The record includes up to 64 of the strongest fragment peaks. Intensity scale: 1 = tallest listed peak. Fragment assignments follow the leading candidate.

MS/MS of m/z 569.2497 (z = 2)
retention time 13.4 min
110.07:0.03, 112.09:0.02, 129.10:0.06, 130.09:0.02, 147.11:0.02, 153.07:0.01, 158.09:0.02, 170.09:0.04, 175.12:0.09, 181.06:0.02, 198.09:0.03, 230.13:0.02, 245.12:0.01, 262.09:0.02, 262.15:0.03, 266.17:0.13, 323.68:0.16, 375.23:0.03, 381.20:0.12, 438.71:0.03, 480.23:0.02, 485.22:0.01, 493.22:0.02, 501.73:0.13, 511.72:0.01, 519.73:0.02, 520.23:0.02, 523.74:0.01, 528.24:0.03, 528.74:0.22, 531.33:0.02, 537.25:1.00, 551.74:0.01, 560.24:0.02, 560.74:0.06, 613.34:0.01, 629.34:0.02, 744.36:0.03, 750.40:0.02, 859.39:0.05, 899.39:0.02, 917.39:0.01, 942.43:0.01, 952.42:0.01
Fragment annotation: 112.09 = R-NH3 immonium, 158.09 = y1-NH3, 175.12 = y1, 198.09 = b2-CH4SO, 245.12 = y2-NH3, 262.09 = b2, 262.15 = y2, 266.17 = y4 2+, 323.68 = y5 2+, 375.23 = y3, 381.20 = y6 2+, 438.71 = y7 2+, 531.33 = y4, 537.25 = prec-CH4SO 2+, 560.24 = prec-H2O 2+, 560.74 = prec-NH3 2+, 629.34 = y5-NH3, 744.36 = y6-NH3, 859.39 = y7-NH3, 899.39 = b8-CH4SO
Proposed peptide: NM[Oxidation]DDDRLSR
Probability: 0.99
Mods: oxidation on M2; Precursor error: -2.8 ppm; Backbone bonds with an ion: 7 of 8; From protein: Eukaryotic translation initiation factor 3 subunit A (EIF3A, Q14152); Protein positions: 1142-1150; Species: Homo sapiens; Neutral mass: 1136.485 Da; Order not shown by the fragments: N1-M2

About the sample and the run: organism=Homo sapiens. Conditions of this sample: strain: A549; material: cell lysate immunoprecipitate; genotype: FGFR3 overexpression; extract: anti-FLAG immunoprecipitation. Digestion: trypsin. Fragmentation was carried out by HCD, with Orbitrap Exploris 480 as the instrument.